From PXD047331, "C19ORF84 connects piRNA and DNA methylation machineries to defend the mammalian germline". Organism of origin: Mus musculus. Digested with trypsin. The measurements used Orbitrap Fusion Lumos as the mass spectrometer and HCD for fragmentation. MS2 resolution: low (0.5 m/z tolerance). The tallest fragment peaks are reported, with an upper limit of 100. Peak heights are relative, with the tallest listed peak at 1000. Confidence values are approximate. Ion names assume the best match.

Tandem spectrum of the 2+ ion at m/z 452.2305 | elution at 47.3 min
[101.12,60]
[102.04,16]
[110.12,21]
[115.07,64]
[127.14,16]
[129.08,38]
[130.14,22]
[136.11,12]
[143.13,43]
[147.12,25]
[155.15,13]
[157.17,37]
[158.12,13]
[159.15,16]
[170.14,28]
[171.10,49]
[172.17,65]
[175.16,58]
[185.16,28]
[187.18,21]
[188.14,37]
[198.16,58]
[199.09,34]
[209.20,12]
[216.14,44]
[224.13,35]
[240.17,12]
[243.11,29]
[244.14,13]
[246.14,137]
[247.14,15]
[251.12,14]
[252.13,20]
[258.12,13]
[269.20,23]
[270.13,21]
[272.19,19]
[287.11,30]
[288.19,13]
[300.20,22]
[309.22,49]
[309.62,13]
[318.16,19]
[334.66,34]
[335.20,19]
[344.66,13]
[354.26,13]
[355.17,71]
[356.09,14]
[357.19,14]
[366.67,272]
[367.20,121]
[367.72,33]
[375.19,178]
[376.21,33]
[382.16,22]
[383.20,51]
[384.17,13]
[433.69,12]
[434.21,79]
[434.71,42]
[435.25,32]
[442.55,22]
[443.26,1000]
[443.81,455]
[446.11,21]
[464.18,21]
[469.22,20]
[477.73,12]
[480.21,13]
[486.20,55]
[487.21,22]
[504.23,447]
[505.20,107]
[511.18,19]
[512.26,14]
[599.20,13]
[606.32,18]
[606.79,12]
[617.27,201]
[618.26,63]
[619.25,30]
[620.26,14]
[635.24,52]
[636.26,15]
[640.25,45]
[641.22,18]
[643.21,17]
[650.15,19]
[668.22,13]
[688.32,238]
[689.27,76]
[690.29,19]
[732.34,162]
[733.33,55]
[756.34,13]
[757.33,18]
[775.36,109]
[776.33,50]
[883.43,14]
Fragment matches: 175.16: y1 +R; 246.14: y2 +A; 375.19: y3 +E; 504.23: y4 +E; 617.27: y5 +L; 688.32: y6 +A; 775.36: y7 +S; 216.14: b2 +QS; 287.11: b3 +A; 157.17: y1-18; 486.20: y4-18; 198.16: b2-18; 269.20: b3-18; 382.16: b4-18; 383.20: b4-17; 640.25: b6-18; 101.12: a1; 188.14: a2; 443.26: parent-18^2+; 376.21: y3 13C; 384.17: b4-17 13C; 505.20: y4 13C; 618.26: y5 13C; 641.22: b6-18 13C; 689.27: y6 13C; 776.33: y7 13C
Peptide call: QSALEEAR - firm, 99%
Modifications: none; Chemical formula: C36H62N12O15; Precursor error: +0.8 ppm; Matched intensity: 54%; Protein: SPARC-related modular calcium-binding protein 1 (Smoc1, Q8BLY1); Position in protein: 242-249; Neutral mass: 902.446 Da